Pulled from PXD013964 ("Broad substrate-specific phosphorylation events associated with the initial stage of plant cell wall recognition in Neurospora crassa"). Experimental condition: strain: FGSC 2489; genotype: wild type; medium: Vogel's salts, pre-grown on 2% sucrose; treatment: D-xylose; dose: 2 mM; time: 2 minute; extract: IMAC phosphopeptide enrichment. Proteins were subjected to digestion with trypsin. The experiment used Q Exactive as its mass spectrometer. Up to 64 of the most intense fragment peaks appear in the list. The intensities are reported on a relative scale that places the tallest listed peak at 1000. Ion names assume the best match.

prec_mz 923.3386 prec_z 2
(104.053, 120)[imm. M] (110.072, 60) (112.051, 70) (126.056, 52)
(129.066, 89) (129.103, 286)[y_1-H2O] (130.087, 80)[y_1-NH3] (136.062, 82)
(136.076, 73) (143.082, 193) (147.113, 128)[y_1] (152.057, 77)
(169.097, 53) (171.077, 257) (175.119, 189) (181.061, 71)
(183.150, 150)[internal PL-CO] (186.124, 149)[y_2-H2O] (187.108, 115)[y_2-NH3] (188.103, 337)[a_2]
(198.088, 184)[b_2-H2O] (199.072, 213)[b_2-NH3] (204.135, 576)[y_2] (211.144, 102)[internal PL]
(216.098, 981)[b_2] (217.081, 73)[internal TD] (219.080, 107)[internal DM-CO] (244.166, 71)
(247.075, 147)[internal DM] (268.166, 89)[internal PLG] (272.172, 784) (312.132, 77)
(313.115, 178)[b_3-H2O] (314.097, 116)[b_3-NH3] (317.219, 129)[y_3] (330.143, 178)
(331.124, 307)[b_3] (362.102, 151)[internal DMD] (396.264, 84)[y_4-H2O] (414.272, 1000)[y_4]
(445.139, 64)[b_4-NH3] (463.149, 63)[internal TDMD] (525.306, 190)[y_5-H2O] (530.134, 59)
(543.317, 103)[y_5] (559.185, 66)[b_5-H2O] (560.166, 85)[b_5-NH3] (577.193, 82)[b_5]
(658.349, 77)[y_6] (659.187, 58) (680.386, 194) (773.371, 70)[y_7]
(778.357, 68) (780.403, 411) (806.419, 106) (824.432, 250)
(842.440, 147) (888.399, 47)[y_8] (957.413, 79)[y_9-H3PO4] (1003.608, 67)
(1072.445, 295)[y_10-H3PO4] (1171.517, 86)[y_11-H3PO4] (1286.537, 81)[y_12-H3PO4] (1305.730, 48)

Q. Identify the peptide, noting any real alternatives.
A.
- NTDMDVDS[Phospho]DDDEPLGK (99%)

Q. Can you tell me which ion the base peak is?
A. The ion observed at m/z 414.272 is y_4. It represents the last 4 residues (PLGK), charge 1+.

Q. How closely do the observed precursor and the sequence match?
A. By calculation the m/z is 923.3402, which means an error of -1.8 ppm.

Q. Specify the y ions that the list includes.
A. y1, y2, y3, y4, y5, y6, y7 and y8.

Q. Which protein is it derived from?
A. DNA topoisomerase I (NCU09118, V5IQ16), residues 126 to 141.